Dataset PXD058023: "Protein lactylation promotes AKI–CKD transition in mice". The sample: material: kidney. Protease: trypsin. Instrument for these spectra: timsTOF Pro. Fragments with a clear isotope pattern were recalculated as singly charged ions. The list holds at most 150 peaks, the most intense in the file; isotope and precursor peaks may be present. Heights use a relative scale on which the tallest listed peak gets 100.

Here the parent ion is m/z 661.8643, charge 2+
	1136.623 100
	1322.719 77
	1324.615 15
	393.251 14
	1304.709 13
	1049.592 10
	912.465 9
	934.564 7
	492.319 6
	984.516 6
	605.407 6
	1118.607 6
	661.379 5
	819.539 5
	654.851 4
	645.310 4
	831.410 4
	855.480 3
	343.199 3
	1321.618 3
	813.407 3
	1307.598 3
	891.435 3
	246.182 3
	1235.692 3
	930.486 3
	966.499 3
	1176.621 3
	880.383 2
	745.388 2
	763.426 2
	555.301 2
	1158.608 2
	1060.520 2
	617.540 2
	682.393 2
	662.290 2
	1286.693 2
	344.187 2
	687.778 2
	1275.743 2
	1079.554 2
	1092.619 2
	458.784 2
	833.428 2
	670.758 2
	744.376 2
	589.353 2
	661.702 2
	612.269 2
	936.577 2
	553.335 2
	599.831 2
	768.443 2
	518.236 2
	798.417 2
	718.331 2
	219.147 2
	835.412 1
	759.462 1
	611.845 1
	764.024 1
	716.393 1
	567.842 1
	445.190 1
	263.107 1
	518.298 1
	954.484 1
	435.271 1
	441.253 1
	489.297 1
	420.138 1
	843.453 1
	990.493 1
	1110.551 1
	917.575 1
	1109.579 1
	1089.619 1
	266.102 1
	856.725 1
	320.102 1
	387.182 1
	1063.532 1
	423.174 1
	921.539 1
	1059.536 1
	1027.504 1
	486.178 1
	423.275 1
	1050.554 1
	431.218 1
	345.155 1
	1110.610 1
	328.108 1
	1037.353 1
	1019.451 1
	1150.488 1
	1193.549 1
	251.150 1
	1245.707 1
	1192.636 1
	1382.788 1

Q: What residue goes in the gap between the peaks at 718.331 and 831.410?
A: Peak-to-peak difference 113.079; matches leucine or isoleucine (L/I), residue mass 113.084.

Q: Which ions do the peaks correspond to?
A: y2 246.182, y3 393.251, y4 492.319, y5 605.407, y6 819.539, y7 934.564, y8 1049.592, y9 1136.623, y10 1235.692, b6 718.331, b7 831.410, b8 930.486, b10 1176.621, y7-H2O++ 458.784, y9-H2O 1118.607, b7-H2O 813.407, b8-H2O 912.465, b9-H2O 1059.536, b9-NH3 1060.520, b10-H2O 1158.608, precursor 1322.719

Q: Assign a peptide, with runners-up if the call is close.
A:
1. SVSDDK(hib)LVFVK (strong, 90%)

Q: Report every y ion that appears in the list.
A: y2, y3, y4, y5, y6, y7, y8, y9 and y10.

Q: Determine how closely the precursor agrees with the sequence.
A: Calc. m/z 661.8637, error +0.8 ppm.

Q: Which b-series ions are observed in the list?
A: b6, b7, b8 and b10.